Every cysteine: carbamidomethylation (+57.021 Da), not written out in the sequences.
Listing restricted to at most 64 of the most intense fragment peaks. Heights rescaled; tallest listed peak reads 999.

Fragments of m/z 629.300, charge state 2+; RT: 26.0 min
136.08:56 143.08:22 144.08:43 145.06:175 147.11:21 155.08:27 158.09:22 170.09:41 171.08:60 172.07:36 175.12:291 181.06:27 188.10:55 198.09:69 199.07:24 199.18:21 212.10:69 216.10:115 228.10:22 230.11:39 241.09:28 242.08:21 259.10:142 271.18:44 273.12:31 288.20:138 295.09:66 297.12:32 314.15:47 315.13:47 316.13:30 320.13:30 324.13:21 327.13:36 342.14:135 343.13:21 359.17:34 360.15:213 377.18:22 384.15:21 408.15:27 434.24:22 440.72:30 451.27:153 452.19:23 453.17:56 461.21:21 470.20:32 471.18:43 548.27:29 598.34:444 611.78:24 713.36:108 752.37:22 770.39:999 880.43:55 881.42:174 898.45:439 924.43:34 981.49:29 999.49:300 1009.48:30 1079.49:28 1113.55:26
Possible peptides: {"SGNTQGDFYIR": "99%"}
Calculated mass: 1256.5786 Da; Backbone bonds with an ion: 9 of 10; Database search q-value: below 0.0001; Organism: Mus musculus; Observed mass: 1256.585 Da
Fragment matches: 136.08 is immonium Y, 144.08 is GN-CO internal, 145.06 is b2, 158.09 is y1-NH3, 172.07 is GN internal, 175.12 is y1, 188.10 is NT-CO internal, 198.09 is NT-H2O internal, 212.10 is TQ-H2O internal, 216.10 is NT internal, 230.11 is TQ internal, 241.09 is b3-H2O, 242.08 is b3-NH3, 259.10 is b3, 271.18 is y2-NH3, 273.12 is GNT internal, 288.20 is y2, 320.13 is GDF internal, 342.14 is b4-H2O, 343.13 is b4-NH3, 360.15 is b4, 377.18 is y6-NH3^2, 434.24 is y3-NH3, 440.72 is y7-H2O^2, 451.27 is y3, 470.20 is b5-H2O, 471.18 is b5-NH3, 548.27 is y9-H2O^2, 598.34 is y4, 713.36 is y5, 752.37 is y6-H2O, 770.39 is y6, 880.43 is y7-H2O, 881.42 is y7-NH3, 898.45 is y7, 981.49 is y8-H2O, 999.49 is y8

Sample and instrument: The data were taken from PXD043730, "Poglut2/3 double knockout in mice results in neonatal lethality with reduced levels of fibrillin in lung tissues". Taxonomy: Mus musculus. The study tests how loss of POGLUT2/3-mediated O-glucosylation affects fibrillins and other extracellular matrix proteins in mice. Primary fibroblasts from Poglut2/3 double knockout and wild-type mice were cultured, and conditioned medium and deposited extracellular matrix were analysed by glycoproteomics and label-free proteomics. Digestion enzyme: trypsin. Peptides were fragmented with HCD and the spectra were recorded on Q Exactive.